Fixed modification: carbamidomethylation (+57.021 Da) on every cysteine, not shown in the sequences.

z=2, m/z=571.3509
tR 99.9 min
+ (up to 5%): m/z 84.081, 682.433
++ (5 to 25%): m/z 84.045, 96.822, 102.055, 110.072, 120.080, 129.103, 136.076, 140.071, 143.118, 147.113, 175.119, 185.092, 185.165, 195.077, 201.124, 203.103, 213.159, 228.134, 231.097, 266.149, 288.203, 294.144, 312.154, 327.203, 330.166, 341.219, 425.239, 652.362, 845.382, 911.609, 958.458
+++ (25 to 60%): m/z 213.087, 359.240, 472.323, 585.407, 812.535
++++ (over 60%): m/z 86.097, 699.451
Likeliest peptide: ETVLNLLALR (firm)
Mods: none | Formula: C51H92N14O15 | Calculated monoisotopic mass: 1140.6867 Da | Error: +0.5 ppm | Explained intensity: 80% | Taxon: Escherichia coli | Precursor neutral mass: 1140.687 Da | Stretches of unproven order: E1-T2
Labelled peaks: 84.045 (imm. E-H2O) | 86.097 (imm. L/I) | 102.055 (a1) | 175.119 (y1) | 185.165 (int(VL-CO)) | 201.124 (int(TV)) | 203.103 (a2) | 213.087 (b2-H2O) | 213.159 (int(VL)) | 228.134 (int(LN)) | 231.097 (b2) | 288.203 (y2) | 312.154 (b3-H2O) | 327.203 (int(VLN)) | 330.166 (b3) | 341.219 (int(LNL)) | 359.240 (y3) | 425.239 (b4-H2O) | 472.323 (y4) | 585.407 (y5) | 652.362 (b6-H2O) | 699.451 (y6) | 812.535 (y7) | 911.609 (y8)

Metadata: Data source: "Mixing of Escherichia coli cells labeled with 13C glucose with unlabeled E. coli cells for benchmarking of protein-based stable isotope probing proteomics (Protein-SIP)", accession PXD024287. The analysed material came from Escherichia coli. Conditions of this sample: strain: K-12; material: cell pellet; medium: M9 minimal medium with glucose. Proteins were subjected to digestion with trypsin. Run on Q Exactive Plus, fragmented with HCD.